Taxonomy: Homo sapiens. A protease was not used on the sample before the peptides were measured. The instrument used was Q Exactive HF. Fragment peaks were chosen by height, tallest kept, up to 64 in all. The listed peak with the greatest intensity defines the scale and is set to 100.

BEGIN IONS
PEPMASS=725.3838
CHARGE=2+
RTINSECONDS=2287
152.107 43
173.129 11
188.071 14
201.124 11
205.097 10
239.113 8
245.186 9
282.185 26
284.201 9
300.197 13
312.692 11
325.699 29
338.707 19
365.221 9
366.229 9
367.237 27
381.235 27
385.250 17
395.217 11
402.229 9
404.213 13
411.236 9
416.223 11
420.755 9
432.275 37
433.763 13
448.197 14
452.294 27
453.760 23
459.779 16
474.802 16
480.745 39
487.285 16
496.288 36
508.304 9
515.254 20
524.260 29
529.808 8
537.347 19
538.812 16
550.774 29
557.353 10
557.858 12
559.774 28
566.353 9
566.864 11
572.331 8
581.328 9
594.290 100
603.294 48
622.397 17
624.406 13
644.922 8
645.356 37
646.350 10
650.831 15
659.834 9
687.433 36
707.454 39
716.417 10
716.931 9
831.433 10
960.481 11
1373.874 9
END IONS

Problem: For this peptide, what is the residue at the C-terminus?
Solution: Leucine or isoleucine, written L/I.

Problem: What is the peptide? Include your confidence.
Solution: THRIHWESASLL (99%)

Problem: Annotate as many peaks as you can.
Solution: [(239.113, "b2"), (245.186, "y2"), (385.250, "y4-H2O"), (395.217, "b3"), (416.223, "b6++"), (480.745, "b7++"), (508.304, "b4"), (515.254, "b8-H2O++"), (524.260, "b8++"), (550.774, "b9-H2O++"), (559.774, "b9++"), (594.290, "b10-H2O++"), (603.294, "b10++"), (645.356, "b5"), (646.350, "b5 isotope"), (650.831, "b11-H2O++"), (659.834, "b11++"), (831.433, "b6"), (960.481, "b7")]